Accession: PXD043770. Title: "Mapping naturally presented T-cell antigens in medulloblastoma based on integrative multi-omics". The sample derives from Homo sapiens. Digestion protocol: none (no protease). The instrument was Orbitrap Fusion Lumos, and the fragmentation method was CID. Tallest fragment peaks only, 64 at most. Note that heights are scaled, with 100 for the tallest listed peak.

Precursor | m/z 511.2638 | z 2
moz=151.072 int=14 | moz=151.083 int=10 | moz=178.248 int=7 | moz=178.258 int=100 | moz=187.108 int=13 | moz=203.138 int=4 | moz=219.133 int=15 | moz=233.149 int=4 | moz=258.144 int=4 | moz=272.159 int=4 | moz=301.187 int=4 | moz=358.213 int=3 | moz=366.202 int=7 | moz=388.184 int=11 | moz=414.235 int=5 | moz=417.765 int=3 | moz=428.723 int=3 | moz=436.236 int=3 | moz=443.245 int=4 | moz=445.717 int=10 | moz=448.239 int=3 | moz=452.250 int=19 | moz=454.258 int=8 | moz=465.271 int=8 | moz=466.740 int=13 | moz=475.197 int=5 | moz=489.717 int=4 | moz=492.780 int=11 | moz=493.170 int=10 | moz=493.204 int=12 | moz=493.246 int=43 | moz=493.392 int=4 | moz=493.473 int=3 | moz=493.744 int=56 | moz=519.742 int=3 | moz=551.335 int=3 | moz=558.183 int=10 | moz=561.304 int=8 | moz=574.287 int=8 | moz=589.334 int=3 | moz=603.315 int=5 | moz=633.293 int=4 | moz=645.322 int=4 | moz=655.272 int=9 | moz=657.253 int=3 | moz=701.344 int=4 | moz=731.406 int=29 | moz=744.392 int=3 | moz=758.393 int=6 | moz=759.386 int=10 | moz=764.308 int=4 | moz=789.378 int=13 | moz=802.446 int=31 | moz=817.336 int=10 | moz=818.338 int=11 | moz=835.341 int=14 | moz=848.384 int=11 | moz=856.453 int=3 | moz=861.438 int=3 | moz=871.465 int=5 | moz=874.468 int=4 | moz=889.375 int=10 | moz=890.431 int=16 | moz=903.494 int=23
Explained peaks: b8+ 890.431, b7+ 789.378, y7-H2O+ 759.386, b5+ 574.287, y2+ 233.149, y4+ 448.239, b3+ 358.213
Plausible peptides:
  FPLSESQTL [90%]
PTMs: none | Elemental formula: C46H72N10O16 | Theoretical neutral mass: 1020.5128 Da | Precursor mass error: +0.3 ppm | Intensity explained: 8% | Bond coverage: 4 of 8 | Order taken from the database: F1-L3, S4-E5, S6-Q7